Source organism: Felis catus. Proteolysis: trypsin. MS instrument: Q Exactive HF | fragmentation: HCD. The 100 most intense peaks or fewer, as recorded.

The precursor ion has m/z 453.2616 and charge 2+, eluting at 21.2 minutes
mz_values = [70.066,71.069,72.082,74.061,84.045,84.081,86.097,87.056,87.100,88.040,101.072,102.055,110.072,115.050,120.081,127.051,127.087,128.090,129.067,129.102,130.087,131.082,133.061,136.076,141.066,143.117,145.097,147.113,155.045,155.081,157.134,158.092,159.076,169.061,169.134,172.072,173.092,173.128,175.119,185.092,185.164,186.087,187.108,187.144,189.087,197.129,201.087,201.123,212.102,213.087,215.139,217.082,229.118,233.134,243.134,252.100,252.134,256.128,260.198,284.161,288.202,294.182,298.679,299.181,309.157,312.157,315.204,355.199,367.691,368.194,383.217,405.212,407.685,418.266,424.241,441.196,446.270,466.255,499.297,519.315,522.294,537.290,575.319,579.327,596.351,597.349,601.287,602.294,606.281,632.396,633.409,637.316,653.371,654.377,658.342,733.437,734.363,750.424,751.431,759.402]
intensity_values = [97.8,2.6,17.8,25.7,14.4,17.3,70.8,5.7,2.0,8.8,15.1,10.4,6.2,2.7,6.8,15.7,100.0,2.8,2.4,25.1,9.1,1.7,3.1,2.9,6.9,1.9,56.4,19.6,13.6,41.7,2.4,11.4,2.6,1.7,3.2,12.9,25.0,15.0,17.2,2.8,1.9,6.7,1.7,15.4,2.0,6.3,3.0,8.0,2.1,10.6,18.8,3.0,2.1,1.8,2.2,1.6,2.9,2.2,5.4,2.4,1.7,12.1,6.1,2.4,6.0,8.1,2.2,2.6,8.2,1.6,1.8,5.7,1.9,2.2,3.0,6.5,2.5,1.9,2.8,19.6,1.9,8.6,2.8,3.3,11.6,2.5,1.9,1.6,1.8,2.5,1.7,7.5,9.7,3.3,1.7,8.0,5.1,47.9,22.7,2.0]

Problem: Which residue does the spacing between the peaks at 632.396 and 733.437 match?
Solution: The spacing of 101.041 matches threonine (T), whose residue mass is 101.048.

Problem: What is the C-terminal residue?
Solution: Residue: lysine (K).

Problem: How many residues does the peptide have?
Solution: It has 9 residues.

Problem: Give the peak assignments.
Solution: 86.097 (imm. L/I), 145.097 (a2), 155.081 (b2-H2O), 74.061 (a1), 129.102 (y1-H2O), 173.092 (b2), 519.315 (y5), 147.113 (y1), 84.081 (imm. K-NH3), 130.087 (y1-NH3), 201.123 (y4-NH3++), 733.437 (y7), 260.198 (y2), 632.396 (y6), 418.266 (y4), 256.128 (b3-H2O), 87.100 (imm. L/I 13C)

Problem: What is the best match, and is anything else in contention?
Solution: {"TATITGTLK": "highly likely, 90%"}
Looks chimeric with: GPPGPPGGLR [z=2] - 175.119 (y1), 252.134 (b3), 288.202 (y2), 309.157 (b4), 499.297 (y5), 596.351 (y6), 653.371 (y7), 750.424 (y8)